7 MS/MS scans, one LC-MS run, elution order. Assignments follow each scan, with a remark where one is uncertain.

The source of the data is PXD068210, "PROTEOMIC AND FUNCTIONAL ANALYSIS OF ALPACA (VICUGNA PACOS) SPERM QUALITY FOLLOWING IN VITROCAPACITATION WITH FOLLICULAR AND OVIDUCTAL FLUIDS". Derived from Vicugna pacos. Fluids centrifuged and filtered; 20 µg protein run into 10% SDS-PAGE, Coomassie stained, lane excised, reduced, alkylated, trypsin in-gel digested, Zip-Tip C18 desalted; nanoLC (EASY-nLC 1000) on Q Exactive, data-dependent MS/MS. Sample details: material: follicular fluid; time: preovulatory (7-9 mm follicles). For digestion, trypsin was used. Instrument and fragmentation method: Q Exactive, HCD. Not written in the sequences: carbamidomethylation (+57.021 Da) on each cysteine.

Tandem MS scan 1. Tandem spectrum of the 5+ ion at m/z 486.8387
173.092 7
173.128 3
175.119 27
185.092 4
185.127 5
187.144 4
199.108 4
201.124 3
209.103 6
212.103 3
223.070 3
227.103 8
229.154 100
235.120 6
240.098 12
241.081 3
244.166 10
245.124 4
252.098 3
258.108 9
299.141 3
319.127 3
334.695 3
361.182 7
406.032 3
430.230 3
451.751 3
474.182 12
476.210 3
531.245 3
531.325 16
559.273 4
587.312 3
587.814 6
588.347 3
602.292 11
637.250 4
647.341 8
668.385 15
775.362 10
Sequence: KSVDEAESCHLAQ(+0.98)APHHAVVSR with an M+1 precursor (prob. 80%)
Observed mass: 2429.157 Da (M+1 peak)
Peak identities: {"y1+": 175.119, "b2-NH3+": 199.108, "y2-NH3+": 245.124, "y6++": 334.695, "b4+": 430.230, "y8++": 451.751, "y5+": 531.325, "b5+": 559.273, "y11++": 587.312, "y11++ iso1": 587.814, "y6+": 668.385}

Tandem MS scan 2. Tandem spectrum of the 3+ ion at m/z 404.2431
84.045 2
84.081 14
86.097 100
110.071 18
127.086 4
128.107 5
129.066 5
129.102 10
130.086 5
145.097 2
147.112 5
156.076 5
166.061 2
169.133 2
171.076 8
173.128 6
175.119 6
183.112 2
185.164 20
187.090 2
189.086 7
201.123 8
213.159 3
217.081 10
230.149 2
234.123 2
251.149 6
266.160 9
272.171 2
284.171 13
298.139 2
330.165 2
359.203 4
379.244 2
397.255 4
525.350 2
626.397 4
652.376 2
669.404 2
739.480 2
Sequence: unidentified
Observed mass: 1209.707 Da

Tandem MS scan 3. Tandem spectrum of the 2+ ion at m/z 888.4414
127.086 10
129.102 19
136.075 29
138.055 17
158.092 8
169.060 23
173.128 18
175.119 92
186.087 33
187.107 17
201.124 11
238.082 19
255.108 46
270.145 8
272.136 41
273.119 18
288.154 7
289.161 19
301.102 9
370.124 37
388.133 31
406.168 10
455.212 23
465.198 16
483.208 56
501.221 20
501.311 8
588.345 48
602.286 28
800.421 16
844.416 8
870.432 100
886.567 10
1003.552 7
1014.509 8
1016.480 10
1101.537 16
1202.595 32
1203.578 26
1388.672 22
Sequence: GQSISVTSIRPCATEAP with an M+2 precursor (prob. 90%)
Modifications: only the fixed ones
Observed mass: 1774.868 Da (M+2 peak)
Peak identities: {"a2+": 158.092, "b2-NH3+": 169.060, "b2+": 186.087, "y2+": 187.107, "b3-H2O+": 255.108, "int. SIS-H2O": 270.145, "b3+": 273.119, "int. SIS": 288.154, "y9+": 1014.509, "y10+": 1101.537, "y11+": 1202.595, "y13+": 1388.672}

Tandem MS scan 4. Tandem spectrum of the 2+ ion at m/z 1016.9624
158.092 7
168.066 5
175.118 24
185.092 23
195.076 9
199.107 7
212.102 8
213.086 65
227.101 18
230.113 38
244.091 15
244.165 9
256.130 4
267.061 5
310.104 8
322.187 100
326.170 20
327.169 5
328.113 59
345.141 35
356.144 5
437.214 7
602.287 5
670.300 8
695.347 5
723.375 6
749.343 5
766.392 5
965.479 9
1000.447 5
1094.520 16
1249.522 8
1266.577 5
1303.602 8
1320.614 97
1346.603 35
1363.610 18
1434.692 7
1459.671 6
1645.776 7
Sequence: TQDPDLPEENQASK(+43.01)DFR (prob. 50%)
Observed mass: 2031.910 Da
Peak identities: {"y1-NH3+": 158.092, "y1+": 175.118, "int. PE-CO": 199.107, "b2-H2O+": 212.102, "b2-NH3+": 213.086, "int. PE": 227.101, "b2+": 230.113, "int. QD": 244.091, "y2+": 322.187, "int. PDL": 326.170, "b3-NH3+": 328.113, "b3+": 345.141, "int. PEE": 356.144, "y3+": 437.214, "b6+": 670.300, "y5+": 695.347, "b7-H2O+": 749.343, "y6+": 766.392, "b11-H2O+": 1249.522, "y10+": 1266.577, "y11-NH3+": 1346.603, "y11+": 1363.610, "y12-NH3+": 1459.671}

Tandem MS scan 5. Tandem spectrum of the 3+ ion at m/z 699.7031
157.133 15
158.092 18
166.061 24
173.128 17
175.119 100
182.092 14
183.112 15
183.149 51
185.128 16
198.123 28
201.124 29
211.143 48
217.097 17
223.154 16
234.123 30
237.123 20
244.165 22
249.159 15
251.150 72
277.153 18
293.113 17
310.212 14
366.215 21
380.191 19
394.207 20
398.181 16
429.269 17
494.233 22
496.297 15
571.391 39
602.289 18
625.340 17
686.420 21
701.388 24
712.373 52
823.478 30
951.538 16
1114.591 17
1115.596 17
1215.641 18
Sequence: LHEGFSPITYQHDLALVR with an M+1 precursor (prob. 99%)
Modifications: none
Observed mass: 2096.087 Da (M+1 peak)
Peak identities: {"y1-NH3+": 158.092, "y1+": 175.119, "a2+": 223.154, "b2+": 251.150, "b3+": 380.191, "int. QHDL": 494.233, "y5+": 571.391, "y6+": 686.420, "y7+": 823.478, "y8+": 951.538, "y9+": 1114.591, "y9+ iso1": 1115.596, "y10+": 1215.641}

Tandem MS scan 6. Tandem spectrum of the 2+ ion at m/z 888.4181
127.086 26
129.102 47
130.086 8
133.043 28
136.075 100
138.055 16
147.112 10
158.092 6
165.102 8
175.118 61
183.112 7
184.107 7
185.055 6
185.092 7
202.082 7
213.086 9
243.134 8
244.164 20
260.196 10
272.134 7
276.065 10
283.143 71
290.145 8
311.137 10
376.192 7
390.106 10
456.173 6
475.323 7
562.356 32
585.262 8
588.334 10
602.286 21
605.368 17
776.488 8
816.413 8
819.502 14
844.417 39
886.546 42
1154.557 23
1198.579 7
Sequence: no reliable match
Observed mass: 1774.822 Da

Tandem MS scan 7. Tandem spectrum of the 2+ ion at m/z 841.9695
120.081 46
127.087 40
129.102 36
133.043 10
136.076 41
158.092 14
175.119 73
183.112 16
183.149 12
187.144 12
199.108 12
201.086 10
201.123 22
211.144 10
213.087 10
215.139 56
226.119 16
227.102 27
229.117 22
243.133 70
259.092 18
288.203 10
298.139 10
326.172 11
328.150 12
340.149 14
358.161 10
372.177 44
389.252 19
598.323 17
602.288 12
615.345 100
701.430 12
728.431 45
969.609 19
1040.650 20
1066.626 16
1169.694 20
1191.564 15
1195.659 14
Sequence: none found
Observed mass: 1681.924 Da